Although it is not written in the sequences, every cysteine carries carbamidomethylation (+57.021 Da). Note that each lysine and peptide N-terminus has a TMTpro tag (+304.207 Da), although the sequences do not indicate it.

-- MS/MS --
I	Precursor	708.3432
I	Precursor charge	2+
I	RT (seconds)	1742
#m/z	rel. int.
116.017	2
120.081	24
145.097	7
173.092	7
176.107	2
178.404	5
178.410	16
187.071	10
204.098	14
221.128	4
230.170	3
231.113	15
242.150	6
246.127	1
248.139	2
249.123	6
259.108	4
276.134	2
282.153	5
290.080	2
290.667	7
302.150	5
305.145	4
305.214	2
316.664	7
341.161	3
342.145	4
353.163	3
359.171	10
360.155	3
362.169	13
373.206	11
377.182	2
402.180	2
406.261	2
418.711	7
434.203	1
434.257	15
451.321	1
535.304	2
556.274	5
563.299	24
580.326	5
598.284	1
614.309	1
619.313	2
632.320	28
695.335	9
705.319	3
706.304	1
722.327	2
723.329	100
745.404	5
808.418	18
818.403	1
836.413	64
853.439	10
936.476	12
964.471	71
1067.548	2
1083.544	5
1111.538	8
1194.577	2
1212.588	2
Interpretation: EECLQFTAN (0.99)
Elemental formula: C54[13C]7H95N13[15N]2O21S
Calculated mass: 1414.6723 Da
From protein: Proteasome subunit beta type-6 (PSMB6, P28072)
Location: 184-192
Taxon: Homo sapiens
Observed mass: 1414.672 Da
Residues whose order the peaks leave open: A8-N9
Interpreted peaks: {"b3": 723.329, "b5": 964.471, "b4": 836.413, "b2": 563.299, "imm F": 120.081, "a4": 808.418, "b1": 434.257, "int FT-H2O": 231.113, "y2": 204.098, "a5": 936.476, "int QFT-H2O": 359.171, "y2-NH3": 187.071, "a3": 695.335, "b6": 1111.538, "int TA-CO": 145.097, "int TA": 173.092, "int FT": 249.123, "int LQ": 242.150, "a6": 1083.544, "y3": 305.145, "int FT-CO": 221.128, "b3-H2O": 705.319, "whole tag": 305.214, "b7-H2O": 1194.577, "int QF": 276.134, "int CLQ": 402.180, "int QF-CO": 248.139, "a2": 535.304, "int EC": 290.080, "int QFT": 377.182, "a1": 406.261, "b7": 1212.588, "b4-H2O": 818.403, "y4-H2O": 434.203}

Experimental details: The sample derives from Homo sapiens. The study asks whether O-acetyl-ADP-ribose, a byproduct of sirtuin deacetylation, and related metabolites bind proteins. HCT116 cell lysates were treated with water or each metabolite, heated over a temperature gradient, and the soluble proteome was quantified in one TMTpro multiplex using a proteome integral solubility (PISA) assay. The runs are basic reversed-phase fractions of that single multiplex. Recorded for this sample: strain: HCT116; material: cell lysate; extract: soluble fraction after 48-58 °C heat gradient; multiplexed treatments: water control, O-acetyl-ADP-ribose, ADP-ribose, nicotinamide, NAD, AMP (1 mM each). Digested with trypsin. The instrument in this experiment was Orbitrap Fusion Lumos; ions were fragmented by HCD.